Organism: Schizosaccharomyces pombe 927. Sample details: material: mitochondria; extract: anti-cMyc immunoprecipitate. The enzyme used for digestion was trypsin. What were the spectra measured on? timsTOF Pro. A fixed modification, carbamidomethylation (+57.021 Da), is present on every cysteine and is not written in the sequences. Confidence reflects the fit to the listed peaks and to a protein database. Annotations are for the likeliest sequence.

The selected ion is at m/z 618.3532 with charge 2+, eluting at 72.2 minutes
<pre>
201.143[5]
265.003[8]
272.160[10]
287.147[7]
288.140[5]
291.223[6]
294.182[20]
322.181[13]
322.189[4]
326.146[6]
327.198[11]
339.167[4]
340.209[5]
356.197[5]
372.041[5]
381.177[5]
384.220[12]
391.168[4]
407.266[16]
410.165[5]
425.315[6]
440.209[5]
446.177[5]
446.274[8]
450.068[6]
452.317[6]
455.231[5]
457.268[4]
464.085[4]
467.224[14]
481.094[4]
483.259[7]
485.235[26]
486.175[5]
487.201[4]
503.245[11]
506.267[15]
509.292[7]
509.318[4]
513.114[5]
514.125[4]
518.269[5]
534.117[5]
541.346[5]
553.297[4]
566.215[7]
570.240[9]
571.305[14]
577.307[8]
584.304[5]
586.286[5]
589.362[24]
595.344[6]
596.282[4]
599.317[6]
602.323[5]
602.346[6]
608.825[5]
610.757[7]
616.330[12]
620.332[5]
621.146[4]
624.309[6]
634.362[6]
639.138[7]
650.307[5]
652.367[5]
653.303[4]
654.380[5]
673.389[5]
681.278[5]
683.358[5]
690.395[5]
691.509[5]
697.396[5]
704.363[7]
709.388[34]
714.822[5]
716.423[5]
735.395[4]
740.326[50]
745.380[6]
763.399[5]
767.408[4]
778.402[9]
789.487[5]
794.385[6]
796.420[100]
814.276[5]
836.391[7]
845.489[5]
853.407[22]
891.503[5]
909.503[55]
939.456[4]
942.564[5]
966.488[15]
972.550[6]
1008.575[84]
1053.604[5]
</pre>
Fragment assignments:
y2 294.182
y3 407.266
y5 595.344
y6 652.367
y7 709.388
y8 796.420
y9 909.503
y10 1008.575
y6-H2O 634.362
y8-H2O 778.402
Possible sequences: {"NIVLSGGSTLFK": "99%"}
Mods: none
Elemental formula: C56H94N14O17
Precursor error: -0.2 ppm
Neutral mass: 1234.692 Da
Order not fixed by the main ion series: N1-I2, S8-T9, F11-K12
Apparently also in the isolation window: TGLILSDTDFR, 2+, precursor 619.32. Ions: b3 272.160, y2 322.189, y6 740.326, y7 853.407, y8 966.488